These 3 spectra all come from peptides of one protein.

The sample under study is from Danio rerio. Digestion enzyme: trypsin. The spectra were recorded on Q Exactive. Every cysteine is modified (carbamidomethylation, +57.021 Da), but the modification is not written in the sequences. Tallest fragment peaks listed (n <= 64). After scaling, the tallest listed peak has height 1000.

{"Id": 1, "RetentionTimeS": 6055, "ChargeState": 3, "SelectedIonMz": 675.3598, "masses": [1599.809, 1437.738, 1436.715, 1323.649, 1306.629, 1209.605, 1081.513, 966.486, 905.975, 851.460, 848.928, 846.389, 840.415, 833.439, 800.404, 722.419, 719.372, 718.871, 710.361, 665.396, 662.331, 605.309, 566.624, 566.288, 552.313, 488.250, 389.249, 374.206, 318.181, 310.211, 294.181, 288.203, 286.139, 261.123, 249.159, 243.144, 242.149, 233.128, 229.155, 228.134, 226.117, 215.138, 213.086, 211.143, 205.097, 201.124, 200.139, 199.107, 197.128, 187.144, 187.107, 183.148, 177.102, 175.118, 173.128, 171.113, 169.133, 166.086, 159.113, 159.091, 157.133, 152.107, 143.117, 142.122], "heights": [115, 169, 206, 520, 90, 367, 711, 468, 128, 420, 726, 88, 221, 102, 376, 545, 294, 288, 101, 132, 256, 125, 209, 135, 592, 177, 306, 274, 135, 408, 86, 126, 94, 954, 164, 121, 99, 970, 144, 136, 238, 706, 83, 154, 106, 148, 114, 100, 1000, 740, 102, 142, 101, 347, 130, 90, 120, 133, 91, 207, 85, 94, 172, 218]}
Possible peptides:
1. LTLPYLNKDDEGLYTLR - 0.99
Ions assigned:
197.128  b2-H2O
233.128  int. PY-CO
261.123  int. PY
187.144  a2
848.928  y14^2+
1081.513  y9
215.138  b2
552.313  y4
722.419  y6
1323.649  y11
966.486  y8
851.460  y7
310.211  b3-H2O
800.404  y13^2+
1209.605  y10
175.118  y1
389.249  y3
719.372  y12^2+ 13C
718.871  y12^2+
374.206  int. LPY
662.331  y11^2+
840.415  y14-NH3^2+
566.624  y14^3+ 13C
488.250  int. PYLN
143.117  int. GL-CO
211.143  int. LP
183.148  int. LP-CO
228.134  int. LN
566.288  y14^3+
665.396  y5
288.203  y2
605.309  y10^2+
243.144  int. NK
1599.809  y13
200.139  int. LN-CO
710.361  y12-NH3^2+
171.113  int. GL
1306.629  y11-NH3

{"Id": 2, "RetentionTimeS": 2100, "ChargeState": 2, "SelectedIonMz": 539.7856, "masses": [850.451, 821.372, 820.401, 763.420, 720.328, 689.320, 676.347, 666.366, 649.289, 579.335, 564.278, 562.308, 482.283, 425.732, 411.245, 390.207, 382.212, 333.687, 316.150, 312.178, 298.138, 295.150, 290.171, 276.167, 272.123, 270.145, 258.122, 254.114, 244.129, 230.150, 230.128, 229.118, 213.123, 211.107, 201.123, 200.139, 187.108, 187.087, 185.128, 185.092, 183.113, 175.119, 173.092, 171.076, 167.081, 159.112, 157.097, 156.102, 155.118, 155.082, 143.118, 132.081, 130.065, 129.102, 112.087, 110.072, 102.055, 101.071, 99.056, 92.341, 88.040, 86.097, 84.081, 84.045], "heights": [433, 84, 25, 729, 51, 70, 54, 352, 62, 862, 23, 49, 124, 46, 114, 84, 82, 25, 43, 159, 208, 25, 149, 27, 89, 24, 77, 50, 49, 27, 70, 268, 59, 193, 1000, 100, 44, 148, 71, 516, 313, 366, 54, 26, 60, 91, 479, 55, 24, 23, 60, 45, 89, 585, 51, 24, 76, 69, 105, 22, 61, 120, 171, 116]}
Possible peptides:
1. EVSPSPAVHR - 0.99
Ions assigned:
201.123  a2
579.335  y5
763.420  y7
185.092  int. SP
157.097  int. SP-CO
850.451  y8
175.119  y1
666.366  y6
229.118  b2
298.138  b3-H2O
211.107  b2-H2O
312.178  y2
290.171  y5^2+
482.283  y4
84.045  Imm-E-H2O
411.245  y3
159.112  int. VS-CO
272.123  int. SPS
382.212  y7^2+
102.055  a1
167.081  int. SP-H2O
112.087  Imm-R-NH3
254.114  int. SPS-H2O
562.308  y5-NH3
425.732  y8^2+
187.108  int. VS
316.150  b3
333.687  y6^2+
295.150  y2-NH3
110.072  Imm-H

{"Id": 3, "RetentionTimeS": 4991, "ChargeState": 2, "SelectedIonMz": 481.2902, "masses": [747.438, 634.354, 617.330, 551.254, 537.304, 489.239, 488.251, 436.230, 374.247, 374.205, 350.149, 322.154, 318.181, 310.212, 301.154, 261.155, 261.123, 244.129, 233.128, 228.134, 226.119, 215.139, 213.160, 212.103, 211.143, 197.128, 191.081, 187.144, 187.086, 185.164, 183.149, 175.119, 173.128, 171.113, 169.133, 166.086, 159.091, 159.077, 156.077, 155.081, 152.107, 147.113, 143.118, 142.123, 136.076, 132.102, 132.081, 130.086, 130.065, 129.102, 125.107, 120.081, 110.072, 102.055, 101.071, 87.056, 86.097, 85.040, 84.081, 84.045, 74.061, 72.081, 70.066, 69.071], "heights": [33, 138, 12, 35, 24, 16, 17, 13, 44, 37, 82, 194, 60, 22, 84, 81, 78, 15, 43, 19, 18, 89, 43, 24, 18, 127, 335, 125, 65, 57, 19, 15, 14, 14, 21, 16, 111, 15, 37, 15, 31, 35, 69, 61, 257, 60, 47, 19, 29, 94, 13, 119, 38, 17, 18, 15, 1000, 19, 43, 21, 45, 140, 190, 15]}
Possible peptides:
1. LTLPYLNK - 0.98
Ions assigned:
86.097  Imm-L/I
136.076  Imm-Y
70.066  Imm-P
634.354  y5
197.128  b2-H2O
187.144  a2
129.102  y1-H2O
215.139  b2
261.155  y2
261.123  int. PY
74.061  Imm-T
84.081  Imm-K-NH3
233.128  int. PY-CO
374.205  int. LPY
147.113  y1
747.438  y6
537.304  y4
310.212  b3-H2O
183.149  int. LP-CO
130.086  y1-NH3
228.134  int. LN
211.143  int. LP
488.251  int. PYLN
87.056  Imm-N
244.129  y2-NH3
617.330  y5-NH3

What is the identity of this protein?
Myomesin 2a (myom2a, E7EYE1).